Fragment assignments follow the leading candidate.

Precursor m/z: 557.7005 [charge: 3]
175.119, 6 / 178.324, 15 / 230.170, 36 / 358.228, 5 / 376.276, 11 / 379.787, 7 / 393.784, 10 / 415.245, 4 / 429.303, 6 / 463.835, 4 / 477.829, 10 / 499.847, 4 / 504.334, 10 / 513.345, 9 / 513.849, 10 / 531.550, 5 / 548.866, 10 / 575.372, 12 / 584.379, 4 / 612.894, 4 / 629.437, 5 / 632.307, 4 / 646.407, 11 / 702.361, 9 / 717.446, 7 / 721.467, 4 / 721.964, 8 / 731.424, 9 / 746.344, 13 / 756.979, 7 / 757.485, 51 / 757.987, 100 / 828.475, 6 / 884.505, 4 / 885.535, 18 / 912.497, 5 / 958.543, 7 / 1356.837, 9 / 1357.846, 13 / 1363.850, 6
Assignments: [(376.276, "y1"), (504.334, "y3"), (575.372, "y4"), (646.407, "y5"), (717.446, "y6"), (885.535, "y8"), (429.303, "b2"), (393.784, "b3^2"), (477.829, "b5^2"), (513.345, "b6^2"), (548.866, "b7^2"), (584.379, "b8^2"), (612.894, "b9^2"), (230.170, "intact tag"), (513.849, "b6^2 iso1")]
Interpretation: AK(+229.16)K(+229.16)PAAAAGAK(+229.16), 99%
Theoretical neutral mass: 1670.0812 Da
Precursor mass error: -0.9 ppm
Explained intensity: 35%
Backbone bonds with an ion: 8 of 10
Protein: Histone H1.4 (H1-4, P10412)
Protein positions: 158-168
Species: Homo sapiens
Order not shown by the fragments: A1-K2, P4-A5

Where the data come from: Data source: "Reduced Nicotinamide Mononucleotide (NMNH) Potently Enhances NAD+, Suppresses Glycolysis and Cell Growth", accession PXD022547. The sample analysed here came from Homo sapiens. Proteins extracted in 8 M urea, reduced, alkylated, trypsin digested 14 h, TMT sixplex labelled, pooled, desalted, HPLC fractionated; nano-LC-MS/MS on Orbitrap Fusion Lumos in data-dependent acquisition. Sample conditions: material: cultured cells. Digested with trypsin. Instrument: Orbitrap Fusion Lumos, HCD.